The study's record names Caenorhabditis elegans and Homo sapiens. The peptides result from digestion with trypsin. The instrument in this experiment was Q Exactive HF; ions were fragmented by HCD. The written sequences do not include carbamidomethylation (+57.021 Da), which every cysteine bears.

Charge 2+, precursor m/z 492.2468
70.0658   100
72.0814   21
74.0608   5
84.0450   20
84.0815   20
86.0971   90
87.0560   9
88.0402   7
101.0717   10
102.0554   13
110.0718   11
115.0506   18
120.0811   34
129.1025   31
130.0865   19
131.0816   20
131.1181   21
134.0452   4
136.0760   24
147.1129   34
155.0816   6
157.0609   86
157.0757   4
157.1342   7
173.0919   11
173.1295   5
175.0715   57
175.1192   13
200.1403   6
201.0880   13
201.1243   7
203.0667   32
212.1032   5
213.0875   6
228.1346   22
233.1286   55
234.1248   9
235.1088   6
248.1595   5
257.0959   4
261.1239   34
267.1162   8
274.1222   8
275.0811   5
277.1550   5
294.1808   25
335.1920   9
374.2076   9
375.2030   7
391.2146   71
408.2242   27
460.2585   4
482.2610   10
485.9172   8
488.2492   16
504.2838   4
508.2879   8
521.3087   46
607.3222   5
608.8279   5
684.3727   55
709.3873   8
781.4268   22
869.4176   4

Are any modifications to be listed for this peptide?
Nope.

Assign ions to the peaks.
147.1129 is y1, 294.1808 is y2, 408.2242 is y3, 521.3087 is y4, 684.3727 is y5, 781.4268 is y6, 391.2146 is y6(2+), 203.0667 is b2, 129.1025 is y1-18, 130.0865 is y1-17, 277.1550 is y2-17, 504.2838 is y4-17, 175.0715 is a2, 200.1403 is int. LN-28, 213.0875 is int. DP, 228.1346 is int. LN, 233.1286 is int. PY-28, 261.1239 is int. PY, 374.2076 is int. PYL, 375.2030 is int. LNF, 488.2492 is int. PYLN, 70.0658 is Imm-P, 84.0815 is Imm-K-17, 86.0971 is Imm-L/I, 87.0560 is Imm-N, 88.0402 is Imm-D, 120.0811 is Imm-F, 136.0760 is Imm-Y

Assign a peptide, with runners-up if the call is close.
1) SDPYLNFK | 99%

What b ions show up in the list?
b2.

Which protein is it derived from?
Nicotinic receptor-associated protein 1 (nra-1, Q9XUB9, Caenorhabditis elegans), residues 194 to 201; it is shared, with other genes numbering 1.

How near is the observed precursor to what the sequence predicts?
That is an error of +3.1 ppm, since the calculated m/z is 492.2453.

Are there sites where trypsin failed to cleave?
Zero missed sites.